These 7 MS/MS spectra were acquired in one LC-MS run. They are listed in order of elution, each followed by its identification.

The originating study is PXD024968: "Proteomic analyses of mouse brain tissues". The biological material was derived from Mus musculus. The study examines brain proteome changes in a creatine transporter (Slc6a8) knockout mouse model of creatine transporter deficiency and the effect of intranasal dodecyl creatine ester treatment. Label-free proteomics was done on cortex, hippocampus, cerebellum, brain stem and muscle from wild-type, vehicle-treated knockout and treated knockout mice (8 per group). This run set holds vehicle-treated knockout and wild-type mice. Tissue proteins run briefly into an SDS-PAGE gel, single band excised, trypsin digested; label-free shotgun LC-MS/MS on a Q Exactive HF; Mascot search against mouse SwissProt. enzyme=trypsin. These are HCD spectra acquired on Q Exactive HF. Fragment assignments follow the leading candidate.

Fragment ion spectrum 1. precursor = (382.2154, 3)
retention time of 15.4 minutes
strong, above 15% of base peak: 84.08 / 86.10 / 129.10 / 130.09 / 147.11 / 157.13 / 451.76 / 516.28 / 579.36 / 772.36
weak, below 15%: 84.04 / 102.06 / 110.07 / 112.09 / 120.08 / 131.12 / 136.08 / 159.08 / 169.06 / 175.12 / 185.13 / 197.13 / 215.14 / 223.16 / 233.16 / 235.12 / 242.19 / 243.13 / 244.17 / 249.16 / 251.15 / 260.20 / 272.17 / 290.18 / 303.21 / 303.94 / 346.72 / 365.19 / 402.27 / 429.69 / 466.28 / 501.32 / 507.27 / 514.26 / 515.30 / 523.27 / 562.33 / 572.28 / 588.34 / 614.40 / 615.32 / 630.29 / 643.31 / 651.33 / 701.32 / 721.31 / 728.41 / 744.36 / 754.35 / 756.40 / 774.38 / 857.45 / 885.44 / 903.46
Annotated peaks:
147.11  y(1)
260.20  y(2)
402.27  y(4)
588.34  y(6)
451.76  y(9)²⁺
516.28  y(10)²⁺
243.13  b(2)
885.44  b(9)
129.10  y(1)-H2O
130.09  y(1)-NH3
242.19  y(2)-H2O
507.27  y(10)-H2O²⁺
215.14  a(2)
857.45  a(9)
157.13  int AL-CO
159.08  int GT
185.13  int AL
84.04  immonium E-H2O
84.08  immonium K-NH3
86.10  immonium L/I
102.06  immonium E
112.09  immonium R-NH3
Candidate: IEGTRGEAALK
Confidence: confident, 99%
Runners-up: n/a
Formula: C48H85N15O17 | Monoisotopic mass: 1143.6248 Da | Intensity explained: 62% | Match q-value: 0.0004 | Order not shown by the fragments: G3-R5, G6-E7

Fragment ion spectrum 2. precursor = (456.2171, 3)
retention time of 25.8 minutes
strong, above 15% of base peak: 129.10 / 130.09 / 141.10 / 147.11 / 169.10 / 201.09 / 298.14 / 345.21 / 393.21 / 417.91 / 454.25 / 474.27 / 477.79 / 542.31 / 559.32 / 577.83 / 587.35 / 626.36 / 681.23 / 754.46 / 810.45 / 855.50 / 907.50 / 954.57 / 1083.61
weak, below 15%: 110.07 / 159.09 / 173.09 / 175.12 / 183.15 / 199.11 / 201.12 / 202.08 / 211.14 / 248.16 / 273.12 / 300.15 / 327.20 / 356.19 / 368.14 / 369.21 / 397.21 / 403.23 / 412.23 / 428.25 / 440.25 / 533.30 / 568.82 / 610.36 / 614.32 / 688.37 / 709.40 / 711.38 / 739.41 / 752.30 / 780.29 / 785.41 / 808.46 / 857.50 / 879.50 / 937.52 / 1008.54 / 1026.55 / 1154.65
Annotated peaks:
147.11  y(1)
248.16  y(2)
559.32  y(5)
688.37  y(6)
785.41  y(7)
393.21  y(7)²⁺
129.10  y(1)-H2O
130.09  y(1)-NH3
173.09  y(3)-H2O²⁺
199.11  a(2)
Candidate: EPEPEPEVPDTK
Confidence: probable, 85%
Runners-up: none of these [unlikely, 15%]
Formula: C59H91N13O24 | Monoisotopic mass: 1365.6300 Da | Intensity explained: 16% | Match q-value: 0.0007 | Order not shown by the fragments: E1-E5, V8-D10

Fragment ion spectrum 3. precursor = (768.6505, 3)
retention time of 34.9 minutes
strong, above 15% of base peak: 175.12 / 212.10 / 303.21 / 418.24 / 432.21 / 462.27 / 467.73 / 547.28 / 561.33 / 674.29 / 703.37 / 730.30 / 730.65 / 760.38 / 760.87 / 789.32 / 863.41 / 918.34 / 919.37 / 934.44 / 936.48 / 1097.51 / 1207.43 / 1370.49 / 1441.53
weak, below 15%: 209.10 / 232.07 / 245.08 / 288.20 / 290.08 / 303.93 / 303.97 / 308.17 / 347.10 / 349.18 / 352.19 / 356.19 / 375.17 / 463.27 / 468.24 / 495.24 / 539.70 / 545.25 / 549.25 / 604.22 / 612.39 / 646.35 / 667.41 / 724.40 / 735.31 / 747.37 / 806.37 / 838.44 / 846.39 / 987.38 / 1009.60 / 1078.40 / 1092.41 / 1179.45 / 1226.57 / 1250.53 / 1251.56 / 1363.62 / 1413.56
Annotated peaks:
303.21  y(2)
418.24  y(3)
547.28  y(4)
646.35  y(5)
703.37  y(6)
352.19  y(6)²⁺
863.41  y(7)
432.21  y(7)²⁺
934.44  y(8)
467.73  y(8)²⁺
1097.51  y(9)
549.25  y(9)²⁺
545.25  b(4)
674.29  b(5)
789.32  b(6)
1078.40  b(8)
539.70  b(8)²⁺
1207.43  b(9)
604.22  b(9)²⁺
1370.49  b(10)
1441.53  b(11)
232.07  int AC(+57.02)
245.08  int ED
290.08  int EC(+57.02)
Candidate: DC(+57.02)RLEDEC(+57.02)EYAC(+57.02)GVEDRK
Confidence: confident, 99%
Runners-up: n/a
Formula: C90H142N28O37S3 | Monoisotopic mass: 2302.9253 Da | Intensity explained: 57% | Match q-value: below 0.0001 | Order not shown by the fragments: D1-L4, E7-C8, R17-K18

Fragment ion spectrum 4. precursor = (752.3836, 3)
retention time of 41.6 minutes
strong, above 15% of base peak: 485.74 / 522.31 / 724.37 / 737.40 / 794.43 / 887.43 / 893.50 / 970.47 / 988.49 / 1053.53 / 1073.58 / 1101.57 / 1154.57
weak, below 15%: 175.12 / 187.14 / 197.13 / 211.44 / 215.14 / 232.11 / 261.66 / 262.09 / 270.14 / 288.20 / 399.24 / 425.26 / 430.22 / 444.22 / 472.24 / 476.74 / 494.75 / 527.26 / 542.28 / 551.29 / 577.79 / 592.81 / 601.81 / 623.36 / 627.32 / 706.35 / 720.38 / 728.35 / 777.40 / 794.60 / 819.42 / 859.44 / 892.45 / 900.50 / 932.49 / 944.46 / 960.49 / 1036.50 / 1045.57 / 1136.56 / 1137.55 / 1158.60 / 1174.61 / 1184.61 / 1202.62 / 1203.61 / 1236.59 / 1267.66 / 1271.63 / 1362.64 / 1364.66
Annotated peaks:
175.12  y(1)
288.20  y(2)
425.26  y(3)
522.31  y(4)
261.66  y(4)²⁺
623.36  y(5)
737.40  y(6)
794.43  y(7)
893.50  y(8)
1053.53  y(9)
527.26  y(9)²⁺
1154.57  y(10)
577.79  y(10)²⁺
1267.66  y(11)
399.24  b(3)
724.37  b(7)
887.43  b(8)
444.22  b(8)²⁺
988.49  b(9)
494.75  b(9)²⁺
1101.57  b(10)
551.29  b(10)²⁺
1202.62  b(11)
601.81  b(11)²⁺
1362.64  b(12)
720.38  y(6)-NH3
777.40  y(7)-NH3
1036.50  y(9)-NH3
1136.56  y(10)-H2O
1137.55  y(10)-NH3
970.47  b(9)-H2O
485.74  b(9)-H2O²⁺
542.28  b(10)-H2O²⁺
1184.61  b(11)-H2O
592.81  b(11)-H2O²⁺
215.14  a(2)
859.44  a(8)
960.49  a(9)
1073.58  a(10)
262.09  int TC(+57.02)
Candidate: EIRPGGNYTITC(+57.02)VGNTPHLR
Confidence: confident, 99%
Runners-up: n/a
Formula: C96H155N31O30S | Monoisotopic mass: 2254.1277 Da | Intensity explained: 84% | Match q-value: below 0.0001 | Order not shown by the fragments: E1-R3, P4-N7

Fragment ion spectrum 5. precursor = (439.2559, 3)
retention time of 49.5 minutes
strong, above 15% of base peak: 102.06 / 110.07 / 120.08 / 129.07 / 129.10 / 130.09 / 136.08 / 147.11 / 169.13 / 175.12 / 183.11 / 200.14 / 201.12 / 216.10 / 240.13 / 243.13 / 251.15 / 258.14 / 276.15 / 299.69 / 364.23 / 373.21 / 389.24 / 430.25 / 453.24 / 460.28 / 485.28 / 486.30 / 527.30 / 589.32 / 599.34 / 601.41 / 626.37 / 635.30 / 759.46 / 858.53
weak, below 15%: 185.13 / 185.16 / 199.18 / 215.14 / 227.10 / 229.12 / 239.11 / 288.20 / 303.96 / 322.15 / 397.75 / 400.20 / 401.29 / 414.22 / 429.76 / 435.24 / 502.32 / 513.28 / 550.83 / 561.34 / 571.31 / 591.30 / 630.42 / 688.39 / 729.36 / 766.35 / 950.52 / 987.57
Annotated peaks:
147.11  y(1)
276.15  y(2)
389.24  y(3)
502.32  y(4)
630.42  y(5)
759.46  y(6)
858.53  y(7)
987.57  y(8)
550.83  y(9)²⁺
216.10  b(2)
129.10  y(1)-H2O
130.09  y(1)-NH3
258.14  y(2)-H2O
485.28  y(8)-H2O²⁺
599.34  y(10)-NH3²⁺
102.06  immonium E
Candidate: TNLEVEKLLEK
Confidence: confident, 99%
Runners-up: n/a
Formula: C58H102N14O20 | Monoisotopic mass: 1314.7395 Da | Intensity explained: 33% | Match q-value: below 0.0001 | Order not shown by the fragments: T1-N2
Another precursor seems to contribute: IIHYVVEALEK, 3+, precursor 438.59. Ions: b(3) 364.23, y(4) 460.28, b(4) 527.30, y(5) 589.32, b(5) 626.37, y(6) 688.39, y(8) 950.52

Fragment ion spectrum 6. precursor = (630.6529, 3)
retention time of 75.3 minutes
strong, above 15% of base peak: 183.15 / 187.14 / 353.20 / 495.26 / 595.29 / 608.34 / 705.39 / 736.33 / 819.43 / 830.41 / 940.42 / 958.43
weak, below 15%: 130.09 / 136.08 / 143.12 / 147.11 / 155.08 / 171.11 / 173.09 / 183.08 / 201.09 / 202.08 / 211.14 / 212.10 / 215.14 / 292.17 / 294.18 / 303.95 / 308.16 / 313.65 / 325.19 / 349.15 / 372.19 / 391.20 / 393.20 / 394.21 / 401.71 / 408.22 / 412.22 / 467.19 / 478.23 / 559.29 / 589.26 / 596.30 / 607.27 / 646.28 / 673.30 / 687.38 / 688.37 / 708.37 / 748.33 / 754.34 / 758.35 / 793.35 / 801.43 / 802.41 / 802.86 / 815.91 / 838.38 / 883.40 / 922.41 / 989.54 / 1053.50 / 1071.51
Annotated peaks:
147.11  y(1)
294.18  y(2)
408.22  y(3)
495.26  y(4)
608.34  y(5)
705.39  y(6)
353.20  y(6)²⁺
819.43  y(7)
989.54  y(9)
201.09  b(2)
607.27  b(5)
754.34  b(6)
958.43  b(8)
1071.51  b(9)
130.09  y(1)-NH3
391.20  y(3)-NH3
478.23  y(4)-NH3
687.38  y(6)-H2O
688.37  y(6)-NH3
801.43  y(7)-H2O
802.41  y(7)-NH3
401.71  y(7)-NH3²⁺
183.08  b(2)-H2O
589.26  b(5)-H2O
736.33  b(6)-H2O
883.40  b(7)-H2O
940.42  b(8)-H2O
1053.50  b(9)-H2O
173.09  a(2)
143.12  int GI-CO
171.11  int GI
183.15  int PI-CO
202.08  int SN
211.14  int PI
212.10  int NP
292.17  int YK
325.19  int INP
349.15  int SNF
412.22  int NPIS
467.19  int DFFG
559.29  int PISNF
136.08  immonium Y
Candidate: EAYKDFFGINPISNFK
Confidence: confident, 99%
Runners-up: n/a
Formula: C90H128N20O25 | Monoisotopic mass: 1888.9359 Da | Intensity explained: 75% | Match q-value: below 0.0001 | Order not shown by the fragments: E1-A2, Y3-D5

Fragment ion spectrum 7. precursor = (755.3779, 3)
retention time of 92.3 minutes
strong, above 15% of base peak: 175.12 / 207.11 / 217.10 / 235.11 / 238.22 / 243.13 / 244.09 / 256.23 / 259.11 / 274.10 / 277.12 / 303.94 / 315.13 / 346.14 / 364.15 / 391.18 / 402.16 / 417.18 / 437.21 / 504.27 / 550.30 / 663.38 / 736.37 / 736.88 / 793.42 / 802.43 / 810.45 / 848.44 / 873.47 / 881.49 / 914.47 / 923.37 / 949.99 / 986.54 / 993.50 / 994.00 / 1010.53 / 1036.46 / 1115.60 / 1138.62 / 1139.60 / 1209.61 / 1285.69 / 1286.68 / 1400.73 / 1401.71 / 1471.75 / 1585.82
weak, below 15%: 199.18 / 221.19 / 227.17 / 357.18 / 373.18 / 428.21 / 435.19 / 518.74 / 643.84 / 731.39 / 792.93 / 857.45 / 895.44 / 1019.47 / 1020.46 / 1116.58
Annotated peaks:
391.18  y(3)
504.27  y(4)
731.39  y(6)
802.43  y(7)
873.47  y(8)
986.54  y(9)
1115.60  y(10)
923.37  b(7)
1036.46  b(8)
373.18  y(3)-H2O
259.11  b(2)-NH3
Candidate: QFEM(+15.99)EELILELAAQVLEDK
Confidence: probable, 90%
Runners-up: n/a
Formula: C100H162N22O35S | Monoisotopic mass: 2263.1294 Da | Intensity explained: 18% | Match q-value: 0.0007 | Order not shown by the fragments: Q1-L7, Q14-V15, E17-K19